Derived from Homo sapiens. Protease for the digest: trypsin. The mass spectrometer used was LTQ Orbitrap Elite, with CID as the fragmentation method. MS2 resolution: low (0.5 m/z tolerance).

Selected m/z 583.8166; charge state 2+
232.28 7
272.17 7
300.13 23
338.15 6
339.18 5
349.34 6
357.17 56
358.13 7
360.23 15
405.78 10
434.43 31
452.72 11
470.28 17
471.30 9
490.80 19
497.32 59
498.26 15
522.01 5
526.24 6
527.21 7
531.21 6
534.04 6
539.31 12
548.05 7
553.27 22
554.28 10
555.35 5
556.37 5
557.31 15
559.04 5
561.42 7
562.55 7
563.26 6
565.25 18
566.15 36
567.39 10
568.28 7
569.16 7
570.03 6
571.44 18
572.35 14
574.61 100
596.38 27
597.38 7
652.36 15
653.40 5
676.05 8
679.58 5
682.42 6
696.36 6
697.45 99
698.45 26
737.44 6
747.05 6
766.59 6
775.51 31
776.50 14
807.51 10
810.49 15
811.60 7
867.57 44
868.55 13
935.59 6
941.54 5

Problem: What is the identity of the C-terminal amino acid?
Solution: Residue: arginine (R).

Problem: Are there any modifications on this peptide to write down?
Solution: Yes. On the peptide: formylation on the N-terminus.

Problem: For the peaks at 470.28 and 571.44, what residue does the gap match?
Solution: The difference is 101.16, which corresponds to threonine (T), residue mass 101.05.

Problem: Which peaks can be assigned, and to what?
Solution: {"y(2) +GR": 232.28, "y(3) +Q": 360.23, "y(4) +H": 497.32, "y(5) +V": 596.38, "y(6) +T": 697.45, "y(6)++": 349.34, "y(7) +I": 810.49, "y(7)++": 405.78, "y(8) +G": 867.57, "y(8)++": 434.43, "y(9)++ +L": 490.80, "b(3) +(fo)-SAL": 300.13, "b(4) +G": 357.17, "b(5) +I": 470.28, "b(6) +T": 571.44, "b(8) +VH": 807.51, "b(9) +Q": 935.59, "b(6)-H2O": 553.27, "b(7)-H2O": 652.36, "a(3)": 272.17, "prec-H2O++": 574.61, "b(4) iso1": 358.13, "y(4) iso1": 498.26, "b(6)-H2O iso1": 554.28, "y(5) iso1": 597.38, "b(7)-H2O iso1": 653.40, "y(6) iso1": 698.45, "y(7) iso1": 811.60, "y(8) iso1": 868.55}

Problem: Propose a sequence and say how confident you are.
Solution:
1) (fo)-SALGITVHQGR (prob. 0.85)
2) something else (prob. 0.15)